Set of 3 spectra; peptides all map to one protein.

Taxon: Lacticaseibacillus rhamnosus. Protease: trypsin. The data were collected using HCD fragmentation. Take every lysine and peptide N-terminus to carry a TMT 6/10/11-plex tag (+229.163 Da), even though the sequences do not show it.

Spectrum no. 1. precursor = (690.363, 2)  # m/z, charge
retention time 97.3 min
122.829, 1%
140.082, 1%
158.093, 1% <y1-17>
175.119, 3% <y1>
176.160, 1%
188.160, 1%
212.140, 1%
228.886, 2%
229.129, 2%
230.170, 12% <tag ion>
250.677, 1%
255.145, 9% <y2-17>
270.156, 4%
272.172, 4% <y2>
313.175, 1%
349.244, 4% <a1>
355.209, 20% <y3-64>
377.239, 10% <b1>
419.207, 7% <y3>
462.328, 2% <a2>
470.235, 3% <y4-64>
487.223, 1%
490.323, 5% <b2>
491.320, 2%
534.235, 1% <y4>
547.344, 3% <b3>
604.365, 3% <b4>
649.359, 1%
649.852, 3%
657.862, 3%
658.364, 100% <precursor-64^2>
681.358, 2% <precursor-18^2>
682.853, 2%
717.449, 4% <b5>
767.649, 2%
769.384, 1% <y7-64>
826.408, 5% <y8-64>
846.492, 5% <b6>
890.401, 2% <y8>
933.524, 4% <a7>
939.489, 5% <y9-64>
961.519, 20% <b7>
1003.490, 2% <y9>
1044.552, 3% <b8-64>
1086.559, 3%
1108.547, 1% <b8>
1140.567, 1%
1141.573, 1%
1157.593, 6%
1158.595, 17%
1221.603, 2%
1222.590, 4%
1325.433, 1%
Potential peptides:
1) FLGGIEDM(+15.99)PR (high)

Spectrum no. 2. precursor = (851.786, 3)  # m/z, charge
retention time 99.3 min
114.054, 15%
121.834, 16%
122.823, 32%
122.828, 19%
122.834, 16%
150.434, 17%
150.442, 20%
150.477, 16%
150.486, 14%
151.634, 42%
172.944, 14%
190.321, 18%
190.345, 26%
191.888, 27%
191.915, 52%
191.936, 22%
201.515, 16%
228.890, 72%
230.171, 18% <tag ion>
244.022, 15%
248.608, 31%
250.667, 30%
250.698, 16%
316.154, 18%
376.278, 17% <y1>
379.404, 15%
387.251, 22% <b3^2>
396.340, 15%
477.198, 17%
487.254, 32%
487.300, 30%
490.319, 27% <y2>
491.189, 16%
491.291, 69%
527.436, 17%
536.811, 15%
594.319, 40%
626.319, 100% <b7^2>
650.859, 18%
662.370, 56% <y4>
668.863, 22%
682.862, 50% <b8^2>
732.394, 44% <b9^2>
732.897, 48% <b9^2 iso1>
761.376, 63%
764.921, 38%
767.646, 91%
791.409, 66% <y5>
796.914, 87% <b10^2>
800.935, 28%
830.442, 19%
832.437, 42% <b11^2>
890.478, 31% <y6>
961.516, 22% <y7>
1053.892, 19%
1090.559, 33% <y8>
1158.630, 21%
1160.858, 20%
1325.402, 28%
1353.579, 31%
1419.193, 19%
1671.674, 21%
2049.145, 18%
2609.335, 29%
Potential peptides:
1) KADSM(+15.99)EDIVEAVEGDNK (high)

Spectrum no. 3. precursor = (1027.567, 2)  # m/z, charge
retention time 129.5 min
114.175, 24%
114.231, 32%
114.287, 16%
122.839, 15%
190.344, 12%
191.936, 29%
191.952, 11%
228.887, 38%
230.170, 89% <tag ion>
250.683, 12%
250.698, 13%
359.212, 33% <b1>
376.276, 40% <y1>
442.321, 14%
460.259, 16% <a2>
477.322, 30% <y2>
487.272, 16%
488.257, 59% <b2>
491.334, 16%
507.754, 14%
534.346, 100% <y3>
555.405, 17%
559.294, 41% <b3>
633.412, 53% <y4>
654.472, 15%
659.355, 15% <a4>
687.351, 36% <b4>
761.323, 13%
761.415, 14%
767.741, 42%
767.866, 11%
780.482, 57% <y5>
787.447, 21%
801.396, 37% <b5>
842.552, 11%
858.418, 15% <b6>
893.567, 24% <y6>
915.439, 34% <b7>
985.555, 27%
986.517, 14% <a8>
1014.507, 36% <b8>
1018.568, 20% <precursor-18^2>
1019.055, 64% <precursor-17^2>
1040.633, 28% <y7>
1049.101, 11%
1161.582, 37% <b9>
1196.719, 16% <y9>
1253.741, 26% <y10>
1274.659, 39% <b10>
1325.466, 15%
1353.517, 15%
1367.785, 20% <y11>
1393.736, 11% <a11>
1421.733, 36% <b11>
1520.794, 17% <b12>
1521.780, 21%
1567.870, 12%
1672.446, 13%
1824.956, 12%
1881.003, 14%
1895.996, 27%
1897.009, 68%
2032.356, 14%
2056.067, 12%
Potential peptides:
1) EEAQNGGVFLFVGTK (high)
Probable second peptide in the scan: LVLVTSINPTPAGEGK (2+), giving 442.321 [b2]; 555.405 [b3]; 654.472 [b4]; 787.447 [y6]; 842.552 [b6]; 985.555 [y8]

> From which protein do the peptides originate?
Small ribosomal subunit protein uS2 (rpsB, A0A2A5L7A9).

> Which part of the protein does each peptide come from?
EEAQNGGVFLFVGTK (59-73), FLGGIEDMPR (147-156), KADSMEDIVEAVEGDNK (243-259).

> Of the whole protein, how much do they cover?
Covered: 42 of 262 residues = 16%.